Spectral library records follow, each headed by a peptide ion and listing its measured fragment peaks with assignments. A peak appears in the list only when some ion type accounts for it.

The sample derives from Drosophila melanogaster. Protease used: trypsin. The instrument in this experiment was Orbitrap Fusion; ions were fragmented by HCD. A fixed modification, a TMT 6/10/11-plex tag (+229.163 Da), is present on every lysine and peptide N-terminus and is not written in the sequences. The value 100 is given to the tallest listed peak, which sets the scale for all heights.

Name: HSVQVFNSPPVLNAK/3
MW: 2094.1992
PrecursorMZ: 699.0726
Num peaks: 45
120.081 23 immonium F
169.133 19 internal-PV-28
185.092 6 internal-SP
195.112 6 internal-PP
197.128 16 internal-PV
202.082 10 internal-NS
228.134 7 internal-VQ
230.170 90 intact tag
262.118 7 internal-FN
294.180 18 internal-PPV
327.199 12 internal-VQV
339.233 6 a1
341.197 83 b4^2
367.228 26 b1
376.275 70 y1
390.731 30 b5^2
407.264 10 internal-PPVL
435.783 16 y6^2
447.312 43 y2
454.260 31 b2
484.309 66 y7^2
525.334 10 a3
535.318 13 b3-18
544.328 7 y3-17
553.328 53 b3
555.797 7 b8-18^2
556.299 8 b8-18^2 M+1
561.354 76 y3
653.392 8 a4
674.438 73 y4
681.387 100 b4
702.386 11 b11-18^2
752.460 15 a5
773.507 21 y5
780.455 61 b5
870.559 72 y6
927.523 20 b6
967.612 37 y7
1041.566 23 b7
1100.603 7 a8
1101.605 8 a8 M+1
1110.587 13 b8-18
1111.590 13 b8-18 M+1
1128.597 10 b8
1129.601 11 b8 M+1
Confidence: 99%